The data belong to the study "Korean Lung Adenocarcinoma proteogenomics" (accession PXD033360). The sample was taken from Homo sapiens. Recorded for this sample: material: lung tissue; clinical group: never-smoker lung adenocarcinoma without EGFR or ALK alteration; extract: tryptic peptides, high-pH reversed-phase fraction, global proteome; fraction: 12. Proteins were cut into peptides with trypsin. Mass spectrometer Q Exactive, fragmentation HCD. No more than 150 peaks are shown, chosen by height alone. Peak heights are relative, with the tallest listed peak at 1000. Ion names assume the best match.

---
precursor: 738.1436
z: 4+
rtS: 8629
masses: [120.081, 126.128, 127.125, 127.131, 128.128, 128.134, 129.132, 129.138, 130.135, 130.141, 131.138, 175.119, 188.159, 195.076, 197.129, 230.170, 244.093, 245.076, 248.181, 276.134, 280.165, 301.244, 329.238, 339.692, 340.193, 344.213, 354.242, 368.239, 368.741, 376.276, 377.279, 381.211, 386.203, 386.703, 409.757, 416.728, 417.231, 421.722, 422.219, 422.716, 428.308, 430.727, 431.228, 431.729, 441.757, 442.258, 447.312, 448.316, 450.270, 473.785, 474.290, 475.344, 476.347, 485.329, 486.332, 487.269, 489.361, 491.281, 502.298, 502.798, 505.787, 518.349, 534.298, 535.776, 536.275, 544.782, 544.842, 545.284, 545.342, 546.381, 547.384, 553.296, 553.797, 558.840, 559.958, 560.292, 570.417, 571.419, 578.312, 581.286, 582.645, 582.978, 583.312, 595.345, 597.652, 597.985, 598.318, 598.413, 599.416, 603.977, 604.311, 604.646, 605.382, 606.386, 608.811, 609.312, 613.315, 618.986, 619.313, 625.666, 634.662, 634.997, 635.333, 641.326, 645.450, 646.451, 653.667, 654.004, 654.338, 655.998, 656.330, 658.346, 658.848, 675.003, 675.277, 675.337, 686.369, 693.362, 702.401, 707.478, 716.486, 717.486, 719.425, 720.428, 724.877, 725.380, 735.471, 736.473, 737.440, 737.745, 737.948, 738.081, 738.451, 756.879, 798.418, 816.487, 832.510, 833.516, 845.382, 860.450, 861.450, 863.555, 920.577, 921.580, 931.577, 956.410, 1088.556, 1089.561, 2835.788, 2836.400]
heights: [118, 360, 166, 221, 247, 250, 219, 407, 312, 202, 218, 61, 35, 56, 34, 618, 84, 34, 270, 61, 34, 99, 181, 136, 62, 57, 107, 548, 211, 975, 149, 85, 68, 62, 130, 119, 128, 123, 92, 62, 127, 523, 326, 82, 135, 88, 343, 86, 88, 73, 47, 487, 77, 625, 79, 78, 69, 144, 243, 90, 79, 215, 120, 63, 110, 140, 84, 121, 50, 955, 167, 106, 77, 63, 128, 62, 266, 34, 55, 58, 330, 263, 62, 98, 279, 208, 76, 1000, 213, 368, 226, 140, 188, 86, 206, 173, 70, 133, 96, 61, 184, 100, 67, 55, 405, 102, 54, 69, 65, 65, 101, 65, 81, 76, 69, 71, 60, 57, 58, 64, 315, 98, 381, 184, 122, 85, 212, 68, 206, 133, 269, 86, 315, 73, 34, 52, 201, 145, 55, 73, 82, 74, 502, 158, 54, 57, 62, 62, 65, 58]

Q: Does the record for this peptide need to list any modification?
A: Yes. Modification list: a TMT 6/10/11-plex tag on the N-terminus, oxidation on M6, carbamidomethylation on C11, oxidation on M14 and a TMT 6/10/11-plex tag on K23.

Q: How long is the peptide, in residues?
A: It contains 23 residues.

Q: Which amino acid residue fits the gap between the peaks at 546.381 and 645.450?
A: The interval measures 99.069 and matches valine (V), residue mass 99.068.

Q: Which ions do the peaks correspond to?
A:
376.276,y1+ +K[TMT6plex]
475.344,y2+ +V
546.381,y3+ +A
645.450,y4+ +V
716.486,y5+ +A
863.555,y6+ +F
920.577,y7+ +G
329.238,b1+ +[TMT6plex]-V
428.308,b2+ +V
485.329,b3+ +G
598.413,b4+ +I
735.471,b5+ +H
368.239,b5++
441.757,b6++ +M[Oxidation]
505.787,b7++ +Q
534.298,b8++ +G
756.879,b12++
301.244,a1+
570.417,a4+
707.478,a5+
245.076,int(DE)
276.134,int(GFA)
120.081,imm. F
230.170,tag ion
126.128,reporter ion
127.125,reporter ion
127.131,reporter ion
128.128,reporter ion
128.134,reporter ion
129.132,reporter ion
129.138,reporter ion
130.135,reporter ion
130.141,reporter ion
131.138,reporter ion
368.741,b5++ isotope
377.279,y1+ isotope
442.258,b6++ isotope
476.347,y2+ isotope
486.332,b3+ isotope
547.384,y3+ isotope
571.419,a4+ isotope
599.416,b4+ isotope
646.451,y4+ isotope
717.486,y5+ isotope
736.473,b5+ isotope
921.580,y7+ isotope

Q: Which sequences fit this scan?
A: [TMT6plex]-VVGIHM[Oxidation]QGLGC[Carbamidomethyl]DEM[Oxidation]LQGFAVAVK[TMT6plex]
How sure: 99%

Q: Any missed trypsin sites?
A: Zero missed sites.

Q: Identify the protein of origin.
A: Glutathione reductase, mitochondrial (GSR, P00390), residues 474 to 496.

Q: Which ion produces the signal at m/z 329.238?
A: The ion b1+ accounts for m/z 329.238: the first residue (V), charge 1+.